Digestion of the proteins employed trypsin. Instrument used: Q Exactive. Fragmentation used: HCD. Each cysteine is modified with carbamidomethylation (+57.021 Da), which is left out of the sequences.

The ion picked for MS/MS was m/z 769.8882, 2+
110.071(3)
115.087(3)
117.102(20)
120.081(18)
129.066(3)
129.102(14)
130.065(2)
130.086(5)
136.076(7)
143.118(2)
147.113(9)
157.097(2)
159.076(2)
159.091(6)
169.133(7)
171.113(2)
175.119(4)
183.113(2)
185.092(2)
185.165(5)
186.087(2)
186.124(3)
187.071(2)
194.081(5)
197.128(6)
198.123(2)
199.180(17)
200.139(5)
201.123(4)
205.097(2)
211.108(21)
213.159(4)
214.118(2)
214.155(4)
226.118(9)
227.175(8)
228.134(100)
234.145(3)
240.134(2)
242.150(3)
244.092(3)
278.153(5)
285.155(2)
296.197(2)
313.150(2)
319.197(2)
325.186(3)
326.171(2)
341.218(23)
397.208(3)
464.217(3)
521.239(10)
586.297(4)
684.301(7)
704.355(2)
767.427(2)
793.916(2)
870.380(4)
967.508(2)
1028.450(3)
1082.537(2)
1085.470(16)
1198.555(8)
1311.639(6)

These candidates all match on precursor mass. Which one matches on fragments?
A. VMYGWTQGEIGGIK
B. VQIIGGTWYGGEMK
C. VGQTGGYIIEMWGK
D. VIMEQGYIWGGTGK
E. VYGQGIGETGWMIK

B = VQIIGGTWYGGEMK. Per candidate, the matched b and y ions number 1 for A, 12 for B, 3 for C, 2 for D and 1 for E.

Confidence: confident
Identified fragments:
- 228.134: b2
- 341.218: b3
- 211.108: b2-NH3
- 199.180: int. II-CO
- 1085.470: y10
- 129.102: y1-H2O
- 521.239: y5
- 147.113: y1
- 227.175: int. II
- 1198.555: y11
- 684.301: y6
- 136.076: Imm-Y
- 159.091: Imm-W
- 1311.639: y12
- 130.086: y1-NH3
- 278.153: y2
- 200.139: a2
- 870.380: y7
- 214.155: int. QI-CO
- 1028.450: y9
- 242.150: int. QI
- 464.217: y4
- 244.092: int. GGE
- 171.113: int. IG
- 143.118: int. IG-CO
- 159.076: int. GT
- 187.071: int. GE